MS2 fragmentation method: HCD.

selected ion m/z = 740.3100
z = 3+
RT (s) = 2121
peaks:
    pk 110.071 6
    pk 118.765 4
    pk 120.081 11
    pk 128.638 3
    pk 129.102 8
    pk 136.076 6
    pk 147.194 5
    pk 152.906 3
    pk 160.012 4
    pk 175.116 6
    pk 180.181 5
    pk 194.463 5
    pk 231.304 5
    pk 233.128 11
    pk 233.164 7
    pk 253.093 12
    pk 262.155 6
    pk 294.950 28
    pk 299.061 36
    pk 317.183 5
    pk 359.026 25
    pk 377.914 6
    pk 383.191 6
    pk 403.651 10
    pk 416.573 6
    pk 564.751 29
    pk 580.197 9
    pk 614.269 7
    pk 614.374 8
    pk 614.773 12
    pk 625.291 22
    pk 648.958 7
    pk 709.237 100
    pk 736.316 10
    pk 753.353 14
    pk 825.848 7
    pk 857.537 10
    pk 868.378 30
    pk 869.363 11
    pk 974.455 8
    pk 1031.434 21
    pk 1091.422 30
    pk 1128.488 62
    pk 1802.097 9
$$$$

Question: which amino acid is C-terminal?
The residue is arginine (R).

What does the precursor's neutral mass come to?
M = (m/z − 1.00728) × 3 = 2217.908 Da.

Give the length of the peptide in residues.
Length: 19 residues.

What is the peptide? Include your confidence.
HDPDDEPVADPYDQSFESR
Confidence: firm, 99%

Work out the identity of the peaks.
110.071,immonium H
120.081,immonium F
136.076,immonium Y
175.116,y(1)
253.093,b(2)
262.155,y(2)
383.191,internal-PVAD
403.651,b(7)++
564.751,y(9)++
580.197,b(5)
625.291,y(5)
709.237,b(6)
736.316,y(6)-NH3
753.353,y(6)
868.378,y(7)
869.363,y(15)-NH3++
1031.434,y(8)
1091.422,b(10)
1128.488,y(9)

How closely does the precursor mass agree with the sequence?
By calculation the m/z is 740.3102, which means an error of -0.2 ppm.

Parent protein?
Mitogen-activated protein kinase 14 (MAPK14, Q16539), residues 312 to 330.